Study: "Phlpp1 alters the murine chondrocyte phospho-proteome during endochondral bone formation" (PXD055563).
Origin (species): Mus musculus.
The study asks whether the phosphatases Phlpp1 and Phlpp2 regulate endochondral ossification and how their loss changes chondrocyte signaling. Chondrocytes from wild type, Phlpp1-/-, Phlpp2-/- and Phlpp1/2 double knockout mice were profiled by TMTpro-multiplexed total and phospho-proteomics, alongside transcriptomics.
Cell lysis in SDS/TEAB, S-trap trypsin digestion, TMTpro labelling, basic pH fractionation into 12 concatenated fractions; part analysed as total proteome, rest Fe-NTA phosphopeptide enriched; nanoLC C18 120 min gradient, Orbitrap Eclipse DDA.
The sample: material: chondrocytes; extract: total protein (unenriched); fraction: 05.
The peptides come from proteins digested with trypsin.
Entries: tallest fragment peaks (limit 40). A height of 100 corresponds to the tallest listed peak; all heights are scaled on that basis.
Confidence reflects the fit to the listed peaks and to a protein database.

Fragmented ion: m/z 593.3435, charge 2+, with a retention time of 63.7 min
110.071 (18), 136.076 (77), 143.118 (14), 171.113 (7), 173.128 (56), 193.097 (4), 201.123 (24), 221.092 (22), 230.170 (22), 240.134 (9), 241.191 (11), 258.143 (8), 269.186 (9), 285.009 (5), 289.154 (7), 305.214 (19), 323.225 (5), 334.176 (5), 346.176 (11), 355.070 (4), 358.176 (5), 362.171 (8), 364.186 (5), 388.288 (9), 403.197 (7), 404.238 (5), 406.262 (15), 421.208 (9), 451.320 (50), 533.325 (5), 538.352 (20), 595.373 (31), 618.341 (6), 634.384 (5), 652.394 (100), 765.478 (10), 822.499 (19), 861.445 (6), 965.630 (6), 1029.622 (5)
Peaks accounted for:
mz,ion
451.320,y1 +K[TMTpro]
538.352,y2 +S
595.373,y3 +G
652.394,y4 +G
765.478,y5 +L
822.499,y6 +G
201.123,b2 +SL
364.186,b3 +Y
421.208,b4 +G
634.384,y4-H2O
346.176,b3-H2O
403.197,b4-H2O
173.128,a2
143.118,internal GL-CO
171.113,internal GL
193.097,internal YG-CO
221.092,internal YG
334.176,internal LYG
136.076,imm. Y
305.214,whole tag
Candidates, best first:
1) SLYGLGGSK[TMTpro] - secure, 99%
Modifications: a TMTpro tag on K9
Precursor mass error: -0.1 ppm
Matched intensity: 75%
Backbone bonds with an ion: 7 of 8
Neutral mass: 1184.672 Da